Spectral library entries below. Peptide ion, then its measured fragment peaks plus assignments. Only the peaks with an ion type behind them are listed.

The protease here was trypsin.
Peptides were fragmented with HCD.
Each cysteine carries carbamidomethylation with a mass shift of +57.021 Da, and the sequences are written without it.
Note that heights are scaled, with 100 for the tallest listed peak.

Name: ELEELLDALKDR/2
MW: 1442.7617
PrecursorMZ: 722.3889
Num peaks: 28
175.119 22 y1
215.139 52 a2
225.123 19 b2-H2O
241.082 11 int EE-H2O
243.134 25 b2
259.092 29 int EE
290.146 10 y2
354.166 28 b3-H2O
372.176 24 b3
418.240 15 y3
472.282 9 y8 2+
483.208 23 b4-H2O
501.219 23 b4
531.324 13 y4
536.803 9 y9 2+
592.319 15 y10-H2O 2+
596.292 10 b5-H2O
601.324 32 y10 2+
602.361 41 y5
614.302 10 b5
657.866 10 y11 2+
713.382 51 precursor-H2O 2+
717.388 76 y6
830.472 100 y7
943.555 57 y8
1072.597 46 y9
1201.639 46 y10
1269.654 5 b11
Conf.: 99%

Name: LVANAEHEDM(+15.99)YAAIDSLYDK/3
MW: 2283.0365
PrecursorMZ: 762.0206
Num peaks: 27
185.165 100 a2
213.160 40 b2
262.140 16 y2
284.197 6 b3
425.203 27 y3
538.287 8 y4
563.745 17 b10 2+
625.319 28 y5
645.280 6 b11 2+
740.346 52 y6
843.869 12 y14 2+
853.429 39 y7
924.466 76 y8
943.908 7 y16 2+
979.447 9 b9
995.504 33 y9
1000.930 10 y17 2+
1004.449 23 y18-CH4SO 2+
1004.951 31 y18-CH4SO 2+ M+1
1027.439 6 y18-H2O 2+
1027.943 9 y18-NH3 2+
1036.448 50 y18 2+
1085.981 6 y19 2+
1126.482 29 b10
1158.566 12 y10
1431.616 7 b13
1549.666 8 y13
Conf.: 99%

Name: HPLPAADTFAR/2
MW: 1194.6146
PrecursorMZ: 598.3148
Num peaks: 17
110.071 20 immonium H
120.081 4 immonium F
183.149 12 int PL-CO
211.144 5 int PL
235.119 35 b2
330.192 49 b3-H2O
348.202 12 b3
424.717 24 y8 2+
494.272 15 y4
589.308 87 precursor-H2O 2+
680.334 10 y6
684.349 5 b7-H2O
751.373 6 y7
831.394 4 y8-NH3
848.425 100 y8
961.509 29 y9
1058.561 39 y10
Conf.: 99%

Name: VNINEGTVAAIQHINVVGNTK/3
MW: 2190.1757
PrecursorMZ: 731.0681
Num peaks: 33
186.124 8 a2
197.092 16 b2-NH3
200.139 19 int NI-CO
214.119 100 b2
228.134 15 int NI
244.093 10 int NE
248.160 8 y2
327.203 10 b3
402.162 7 int NEGT
419.225 28 y4
518.293 18 y5
570.288 6 b5
611.849 7 y11 2+
617.361 6 y6
647.367 11 y12 2+
682.886 24 y13 2+
782.944 11 y15 2+
802.948 7 y16-NH3 2+
811.454 43 y16 2+
844.488 20 y8
866.970 8 y17-H2O 2+
875.976 21 y17 2+
923.991 7 y18-H2O 2+
924.487 14 y18-NH3 2+
932.996 41 y18 2+
981.545 42 y9
989.539 18 y19 2+
1092.581 14 y10-NH3
1109.605 32 y10
1222.688 20 y11
1293.725 22 y12
1364.762 27 y13
1463.829 7 y14
Conf.: 99%